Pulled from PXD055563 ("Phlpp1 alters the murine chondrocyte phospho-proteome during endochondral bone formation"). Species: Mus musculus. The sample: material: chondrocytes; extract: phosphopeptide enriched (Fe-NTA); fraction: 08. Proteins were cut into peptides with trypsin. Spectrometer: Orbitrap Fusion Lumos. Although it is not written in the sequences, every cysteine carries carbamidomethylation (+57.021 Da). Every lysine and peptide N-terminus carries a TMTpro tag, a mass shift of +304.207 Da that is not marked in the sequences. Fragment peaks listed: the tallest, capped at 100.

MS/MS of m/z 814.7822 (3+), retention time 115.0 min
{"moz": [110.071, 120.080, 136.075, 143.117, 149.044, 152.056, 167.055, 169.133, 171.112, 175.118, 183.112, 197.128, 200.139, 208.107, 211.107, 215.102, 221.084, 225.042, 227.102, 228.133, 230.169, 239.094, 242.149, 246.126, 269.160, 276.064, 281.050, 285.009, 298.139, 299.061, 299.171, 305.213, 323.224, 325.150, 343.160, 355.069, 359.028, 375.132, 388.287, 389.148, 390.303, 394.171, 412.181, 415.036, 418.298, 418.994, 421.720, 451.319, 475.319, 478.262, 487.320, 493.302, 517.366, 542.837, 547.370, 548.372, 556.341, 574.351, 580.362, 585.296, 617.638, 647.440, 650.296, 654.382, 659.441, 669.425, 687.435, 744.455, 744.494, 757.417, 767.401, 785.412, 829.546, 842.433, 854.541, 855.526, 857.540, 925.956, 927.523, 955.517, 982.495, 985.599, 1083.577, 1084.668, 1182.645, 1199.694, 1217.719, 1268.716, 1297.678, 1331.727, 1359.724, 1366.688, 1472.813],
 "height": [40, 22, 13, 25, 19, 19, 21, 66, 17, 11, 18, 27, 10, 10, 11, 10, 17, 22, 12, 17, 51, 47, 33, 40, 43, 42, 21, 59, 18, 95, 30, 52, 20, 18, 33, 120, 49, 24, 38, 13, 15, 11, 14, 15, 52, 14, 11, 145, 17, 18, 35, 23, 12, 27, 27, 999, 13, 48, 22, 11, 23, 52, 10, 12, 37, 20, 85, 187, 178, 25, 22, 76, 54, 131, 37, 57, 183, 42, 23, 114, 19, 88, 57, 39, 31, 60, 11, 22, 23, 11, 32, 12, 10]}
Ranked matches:
  LS(ph)SIGIQVDCIQPVPK (95%)
PTMs: phosphorylation on S2
Theoretical neutral mass: 2441.3250 Da
Error: -0.1 ppm
Matched intensity: 70%
Cleavages seen: 12 of 15
Order not fixed by the main ion series: S3-I4, C10-Q12
Labelled peaks:
internal-IG-CO 143.12
internal-PV-CO 169.13
internal-IG 171.11
internal-PV 197.13
internal-QV-CO 200.14
internal-VD 215.10
internal-QV 228.13
internal-IQ 242.15
internal-DC 276.06
internal-GIQ 299.17
intact tag 305.21
internal-QVD 343.16
internal-VDC 375.13
internal-DCI 389.15
a1 390.30
b1 418.30
y1 451.32
b2-H3PO4 487.32
y2 548.37
b3-H3PO4 574.35
b2 585.30
y3 647.44
b4-H3PO4 687.44
b5-H3PO4 744.46
y4 744.49
a4 757.42
b4-H2O 767.40
b4 785.41
b5 842.43
y5-NH3 855.53
b6-H3PO4 857.54
a6 927.52
b6 955.52
b7-H3PO4 985.60
b7 1083.58
b8-H3PO4 1084.67
b8 1182.65
b9-H3PO4 1199.69
b9 1297.68
b10-H3PO4 1359.72
b11-H3PO4 1472.81